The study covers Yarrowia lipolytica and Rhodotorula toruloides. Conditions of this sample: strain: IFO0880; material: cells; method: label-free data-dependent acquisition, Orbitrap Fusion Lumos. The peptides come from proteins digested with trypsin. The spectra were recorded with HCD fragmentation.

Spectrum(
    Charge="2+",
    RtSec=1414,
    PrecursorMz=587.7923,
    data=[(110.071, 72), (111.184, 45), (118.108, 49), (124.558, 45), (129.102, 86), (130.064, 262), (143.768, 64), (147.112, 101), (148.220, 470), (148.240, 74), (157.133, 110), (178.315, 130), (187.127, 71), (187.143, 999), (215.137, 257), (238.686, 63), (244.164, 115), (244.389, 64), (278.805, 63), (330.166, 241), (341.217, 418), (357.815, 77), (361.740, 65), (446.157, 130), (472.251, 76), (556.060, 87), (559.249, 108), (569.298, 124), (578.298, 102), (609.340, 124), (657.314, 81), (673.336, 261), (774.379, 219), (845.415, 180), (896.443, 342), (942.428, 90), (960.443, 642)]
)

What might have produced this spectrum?
TLDATGQM[Oxidation]PPK
ID confidence: 99%

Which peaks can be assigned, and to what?
129.102 -> y1-H2O; 147.112 -> y1; 187.143 -> a2; 215.137 -> b2; 244.164 -> y2; 330.166 -> b3; 341.217 -> y3; 673.336 -> y6; 774.379 -> y7; 845.415 -> y8; 896.443 -> y9-CH4SO; 942.428 -> y9-H2O; 960.443 -> y9

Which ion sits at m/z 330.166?
For m/z 330.166, the assignment is b3: the first 3 residues (TLD), charge 1+.

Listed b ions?
b2 and b3.

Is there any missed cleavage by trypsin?
Zero.

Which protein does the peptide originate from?
rRNA adenine N(6)-methyltransferase (FGENESH: predicted gene_16.130, A0A0K3CQG8, Rhodotorula toruloides), residues 343 to 353.